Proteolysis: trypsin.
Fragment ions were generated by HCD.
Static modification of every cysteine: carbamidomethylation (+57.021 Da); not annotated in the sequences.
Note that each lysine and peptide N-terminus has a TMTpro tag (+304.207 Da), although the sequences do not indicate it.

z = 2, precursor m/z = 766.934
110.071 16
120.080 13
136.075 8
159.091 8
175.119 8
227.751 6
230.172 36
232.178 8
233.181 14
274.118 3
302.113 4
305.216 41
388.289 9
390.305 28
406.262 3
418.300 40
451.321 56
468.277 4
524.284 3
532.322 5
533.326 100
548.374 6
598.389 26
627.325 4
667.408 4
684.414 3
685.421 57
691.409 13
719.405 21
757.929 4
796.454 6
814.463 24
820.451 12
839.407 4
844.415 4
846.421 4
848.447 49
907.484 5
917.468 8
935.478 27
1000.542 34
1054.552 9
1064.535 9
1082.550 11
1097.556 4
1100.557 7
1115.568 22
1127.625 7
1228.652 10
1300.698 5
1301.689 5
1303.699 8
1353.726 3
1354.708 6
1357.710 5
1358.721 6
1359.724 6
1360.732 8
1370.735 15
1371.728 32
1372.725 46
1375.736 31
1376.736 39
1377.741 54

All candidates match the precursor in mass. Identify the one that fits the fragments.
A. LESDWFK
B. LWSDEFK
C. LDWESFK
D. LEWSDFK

Answer: C

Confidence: near certain, 99%
Ions assigned: Imm-F at 120.080; Imm-W at 159.091; internal DW-CO at 274.118; internal DW at 302.113; intact tag at 305.216; a1 at 390.305; b1 at 418.300; y1 at 451.321; b2 at 533.326; y2 at 598.389; y3-H2O at 667.408; y3 at 685.421; a3 at 691.409; b3 at 719.405; precursor-H2O++ at 757.929; y4-H2O at 796.454; y4 at 814.463; a4 at 820.451; b4 at 848.447; a5 at 907.484; b5-H2O at 917.468; b5 at 935.478; y5 at 1000.542; a6 at 1054.552; b6-H2O at 1064.535; b6 at 1082.550; y6-H2O at 1097.556; y6 at 1115.568